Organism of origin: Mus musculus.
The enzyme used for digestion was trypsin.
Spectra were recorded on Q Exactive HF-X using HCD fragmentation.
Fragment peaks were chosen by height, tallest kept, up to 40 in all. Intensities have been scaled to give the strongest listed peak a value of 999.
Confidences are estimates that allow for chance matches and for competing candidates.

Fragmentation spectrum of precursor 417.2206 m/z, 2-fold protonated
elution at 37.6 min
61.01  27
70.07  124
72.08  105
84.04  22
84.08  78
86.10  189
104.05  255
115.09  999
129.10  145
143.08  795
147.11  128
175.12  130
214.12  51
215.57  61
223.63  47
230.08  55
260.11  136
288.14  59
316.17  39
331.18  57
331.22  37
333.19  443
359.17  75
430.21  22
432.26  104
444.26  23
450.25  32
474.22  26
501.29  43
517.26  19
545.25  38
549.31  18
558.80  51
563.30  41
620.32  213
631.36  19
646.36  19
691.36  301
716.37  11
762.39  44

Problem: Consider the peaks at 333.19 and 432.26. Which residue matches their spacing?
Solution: The separation is 99.07, consistent with valine (V) at residue mass 99.07.

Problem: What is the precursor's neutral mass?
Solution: (m/z − 1.00728) × 2 = 832.427 Da.

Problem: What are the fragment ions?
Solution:
- y1, 147.11
- y2, 333.19
- y3, 432.26
- y4, 563.30
- y5, 620.32
- y6, 691.36
- y7, 762.39
- b2, 143.08
- b3, 214.12
- y1-H2O, 129.10
- y2-NH3, 316.17
- a2, 115.09
- int. AGM, 260.11
- int. GMV, 288.14
- int. AGMV, 359.17
- int. GMVW, 474.22
- immonium V, 72.08
- immonium K-NH3, 84.08
- immonium M, 104.05

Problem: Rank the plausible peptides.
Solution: AAAGMVWK
Confidence: high, 99%